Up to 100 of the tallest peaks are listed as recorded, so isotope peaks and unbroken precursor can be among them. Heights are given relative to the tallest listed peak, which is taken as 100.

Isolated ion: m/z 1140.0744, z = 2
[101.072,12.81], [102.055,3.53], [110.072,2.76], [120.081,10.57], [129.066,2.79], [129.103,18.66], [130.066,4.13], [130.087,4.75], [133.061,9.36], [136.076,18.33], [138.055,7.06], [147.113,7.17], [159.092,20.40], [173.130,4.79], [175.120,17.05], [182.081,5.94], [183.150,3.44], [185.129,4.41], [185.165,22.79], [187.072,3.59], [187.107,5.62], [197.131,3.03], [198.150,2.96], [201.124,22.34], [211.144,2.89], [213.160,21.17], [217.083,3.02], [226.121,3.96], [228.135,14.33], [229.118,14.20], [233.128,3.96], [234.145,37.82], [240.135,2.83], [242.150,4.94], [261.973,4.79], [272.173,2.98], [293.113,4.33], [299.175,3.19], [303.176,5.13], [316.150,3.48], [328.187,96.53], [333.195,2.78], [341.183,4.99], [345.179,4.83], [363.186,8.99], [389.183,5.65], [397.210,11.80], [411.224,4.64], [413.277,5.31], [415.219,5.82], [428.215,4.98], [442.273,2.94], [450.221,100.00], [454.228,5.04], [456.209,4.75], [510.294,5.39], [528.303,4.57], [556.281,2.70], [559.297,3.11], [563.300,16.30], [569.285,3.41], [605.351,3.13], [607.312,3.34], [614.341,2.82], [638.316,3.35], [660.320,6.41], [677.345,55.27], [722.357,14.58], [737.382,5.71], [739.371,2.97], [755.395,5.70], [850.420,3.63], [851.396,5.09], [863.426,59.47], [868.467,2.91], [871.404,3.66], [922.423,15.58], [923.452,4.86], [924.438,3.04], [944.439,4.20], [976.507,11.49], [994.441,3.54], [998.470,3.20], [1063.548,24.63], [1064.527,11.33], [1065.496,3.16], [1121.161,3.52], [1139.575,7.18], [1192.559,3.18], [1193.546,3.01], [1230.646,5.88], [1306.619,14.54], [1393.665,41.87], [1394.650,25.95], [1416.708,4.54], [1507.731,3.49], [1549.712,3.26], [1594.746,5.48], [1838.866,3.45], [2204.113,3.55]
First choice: VLDLSGTSISNESLWNISESK
Assignment confidence: high, 99%
Next best: none found
Modifications: none
Calculated mass: 2278.1329 Da
Error: +0.6 ppm
Intensity explained: 64%
Bond coverage: 15 of 20
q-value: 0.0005
Protein: Leucine-rich repeat protein (LRRP), putative (TB927.1.5030, Q4GY77)
Organism: Trypanosoma brucei
Measured neutral mass: 2278.134 Da
Order not shown by the fragments: V1-L2, G6-I9, N11-E12
Fragment assignments:
102.055 imm. E
129.103 y1-H2O
130.087 y1-NH3
147.113 y1
159.092 imm. W
173.130 int. LS-CO
185.165 a2
201.124 int. LS
213.160 b2
217.083 int. ES
228.135 int. NI
229.118 int. LD
234.145 y2
316.150 int. DLS
328.187 b3
345.179 y3-H2O
363.186 y3
450.221 y4
510.294 b5-H2O
528.303 b5
563.300 y5
660.320 y6-NH3
677.345 y6
755.395 b8-H2O
863.426 y7
868.467 b9-H2O
976.507 y8
1063.548 y9
1306.619 y11
1393.665 y12
1416.708 b14
1838.866 y17

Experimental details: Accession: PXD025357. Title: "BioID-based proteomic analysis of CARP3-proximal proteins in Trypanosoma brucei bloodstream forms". In terms of species, the sample is from Trypanosoma brucei. The sample: material: cells; time: bloodstream form. Peptides were produced with trypsin as the protease. Spectrometer: Q Exactive. Processing: isotope clusters collapsed and converted to charge 1; other peaks left as measured.